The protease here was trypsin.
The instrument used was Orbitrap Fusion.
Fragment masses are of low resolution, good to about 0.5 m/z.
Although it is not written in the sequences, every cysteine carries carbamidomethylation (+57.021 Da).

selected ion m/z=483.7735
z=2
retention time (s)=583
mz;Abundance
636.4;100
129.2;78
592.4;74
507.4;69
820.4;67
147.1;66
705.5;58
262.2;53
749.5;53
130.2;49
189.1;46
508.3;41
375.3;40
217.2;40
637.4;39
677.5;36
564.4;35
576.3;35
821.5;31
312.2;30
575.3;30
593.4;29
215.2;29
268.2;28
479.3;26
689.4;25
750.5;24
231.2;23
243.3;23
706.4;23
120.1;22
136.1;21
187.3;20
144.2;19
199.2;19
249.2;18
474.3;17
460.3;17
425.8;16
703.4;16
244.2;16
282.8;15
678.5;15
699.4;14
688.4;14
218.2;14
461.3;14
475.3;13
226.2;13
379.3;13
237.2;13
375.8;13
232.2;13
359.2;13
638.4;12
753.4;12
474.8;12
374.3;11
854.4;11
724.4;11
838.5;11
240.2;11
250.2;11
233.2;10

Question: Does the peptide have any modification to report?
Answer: Yes. To report: cyclisation to pyroglutamate on the N-terminus.

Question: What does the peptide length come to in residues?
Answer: The peptide has 8 residues.

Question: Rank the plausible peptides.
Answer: (-17.03)-QRPNIIDK, probability 99%

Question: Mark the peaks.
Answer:
- y1-H2O, 129.2
- y1, 147.1
- a2, 240.2
- y2, 262.2
- b2, 268.2
- y3, 375.3
- precursor-H2O++, 474.8
- b4, 479.3
- b5-NH3, 575.3
- b5, 592.4
- b5 isotope, 593.4
- b6-NH3, 688.4
- y6, 699.4
- b6, 705.5
- b6 isotope, 706.4
- b7, 820.4
- b7 isotope, 821.5
- y7-NH3, 838.5

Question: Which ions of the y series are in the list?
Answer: y1, y2, y3 and y6.

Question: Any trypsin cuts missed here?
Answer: It has none.